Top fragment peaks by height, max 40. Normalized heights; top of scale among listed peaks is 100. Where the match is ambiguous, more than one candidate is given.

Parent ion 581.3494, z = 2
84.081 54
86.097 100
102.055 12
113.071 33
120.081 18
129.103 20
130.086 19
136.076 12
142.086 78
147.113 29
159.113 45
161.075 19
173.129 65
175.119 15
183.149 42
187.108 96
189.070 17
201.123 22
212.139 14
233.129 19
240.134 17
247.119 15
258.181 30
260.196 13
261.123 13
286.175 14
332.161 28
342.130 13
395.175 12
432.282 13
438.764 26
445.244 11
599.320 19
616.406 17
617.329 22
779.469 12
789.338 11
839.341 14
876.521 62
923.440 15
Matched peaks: y(1) (147.113) | y(2) (260.196) | y(4) (432.282) | y(6) (616.406) | y(7) (779.469) | y(8) (876.521) | y(8)²⁺ (438.764) | b(2) (286.175) | b(5) (617.329) | y(1)-H2O (129.103) | y(1)-NH3 (130.086) | b(5)-H2O (599.320) | a(1) (159.113) | a(2) (258.181) | int. PYA (332.161) | int. PYAL (445.244) | K-NH3 immonium (84.081) | L/I immonium (86.097) | Y immonium (136.076)
Peptide matches:
1. K[+58.0055]VPYALTAIK | medium, 75%

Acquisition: Species listed for the study: Caenorhabditis elegans and Homo sapiens. The protein sample was treated with trypsin for digestion. The instrument in this experiment was Q Exactive HF; ions were fragmented by HCD.